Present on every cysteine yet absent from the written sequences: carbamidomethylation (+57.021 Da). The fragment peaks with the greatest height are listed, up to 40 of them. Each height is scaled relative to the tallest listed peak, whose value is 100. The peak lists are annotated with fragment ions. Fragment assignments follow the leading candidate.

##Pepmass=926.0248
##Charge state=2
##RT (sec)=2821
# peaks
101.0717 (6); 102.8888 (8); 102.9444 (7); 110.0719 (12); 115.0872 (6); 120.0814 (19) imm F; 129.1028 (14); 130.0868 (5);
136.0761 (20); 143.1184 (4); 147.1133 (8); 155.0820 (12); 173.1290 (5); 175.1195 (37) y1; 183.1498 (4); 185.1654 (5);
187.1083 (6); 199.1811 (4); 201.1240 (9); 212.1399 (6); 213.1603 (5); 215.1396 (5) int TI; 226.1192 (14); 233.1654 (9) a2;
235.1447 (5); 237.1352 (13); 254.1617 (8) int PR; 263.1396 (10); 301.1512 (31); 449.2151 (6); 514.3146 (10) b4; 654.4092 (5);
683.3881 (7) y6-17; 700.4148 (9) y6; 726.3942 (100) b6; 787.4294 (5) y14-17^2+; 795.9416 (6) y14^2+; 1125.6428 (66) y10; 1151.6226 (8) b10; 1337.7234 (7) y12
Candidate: LFPRPDPTINPPFLAR
How sure: 0.90
Precursor mass error: +8.0 ppm | Intensity explained: 56% | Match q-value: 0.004 | Order not shown by the fragments: L1-F2, P3-R4, P5-D6, P7-N10, P11-A15

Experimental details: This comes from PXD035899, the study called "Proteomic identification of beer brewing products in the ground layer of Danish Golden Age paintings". Sample conditions: material: painting ground layer (canvas). Enzyme used for proteolysis: trypsin. Run on Q Exactive HF, fragmented with HCD.